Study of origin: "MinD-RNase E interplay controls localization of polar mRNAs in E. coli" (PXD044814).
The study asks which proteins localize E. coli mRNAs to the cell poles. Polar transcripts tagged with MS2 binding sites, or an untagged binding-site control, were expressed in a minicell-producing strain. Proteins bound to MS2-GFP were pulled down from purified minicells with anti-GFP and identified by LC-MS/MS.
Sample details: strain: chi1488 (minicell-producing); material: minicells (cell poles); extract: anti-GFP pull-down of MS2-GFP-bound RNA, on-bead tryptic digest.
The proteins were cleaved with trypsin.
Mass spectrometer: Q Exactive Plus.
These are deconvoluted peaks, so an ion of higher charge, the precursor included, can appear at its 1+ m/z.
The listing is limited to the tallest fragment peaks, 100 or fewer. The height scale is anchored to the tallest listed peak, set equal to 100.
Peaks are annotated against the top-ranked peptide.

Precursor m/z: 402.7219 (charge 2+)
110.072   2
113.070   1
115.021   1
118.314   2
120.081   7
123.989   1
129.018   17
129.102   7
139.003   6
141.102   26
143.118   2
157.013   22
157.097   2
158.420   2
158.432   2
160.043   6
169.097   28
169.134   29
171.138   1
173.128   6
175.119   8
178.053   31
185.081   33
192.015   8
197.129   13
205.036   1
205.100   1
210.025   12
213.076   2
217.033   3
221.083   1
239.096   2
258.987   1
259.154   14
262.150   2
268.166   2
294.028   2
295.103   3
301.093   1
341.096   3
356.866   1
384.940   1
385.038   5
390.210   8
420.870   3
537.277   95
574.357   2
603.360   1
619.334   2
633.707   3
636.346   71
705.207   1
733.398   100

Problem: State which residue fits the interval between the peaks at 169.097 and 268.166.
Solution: The spacing comes out at 99.069. That corresponds to valine (V), residue mass 99.068.

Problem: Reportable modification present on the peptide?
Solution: No reportable modification.

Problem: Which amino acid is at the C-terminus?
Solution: The residue is arginine (R).

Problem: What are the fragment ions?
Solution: 175.119 is y1, 262.150 is y2, 390.210 is y3, 537.277 is y4, 636.346 is y5, 733.398 is y6, 169.097 is b2, 268.166 is b3, 141.102 is a2, 169.134 is int. PV-CO, 197.129 is int. PV, 120.081 is Imm-F

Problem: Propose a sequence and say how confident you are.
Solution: {"APVFQSR": "confident, 99%"}

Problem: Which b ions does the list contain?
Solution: b2 and b3.

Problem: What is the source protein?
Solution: NADH-quinone oxidoreductase subunit G (nuoG, P33602), residues 828 to 834.

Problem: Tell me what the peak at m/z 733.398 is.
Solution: What appears at m/z 733.398 is y6, namely the last 6 residues (PVFQSR), charge 1+.

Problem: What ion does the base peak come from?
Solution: You are looking at y6 at m/z 733.398, which corresponds to the last 6 residues (PVFQSR), charge 1+.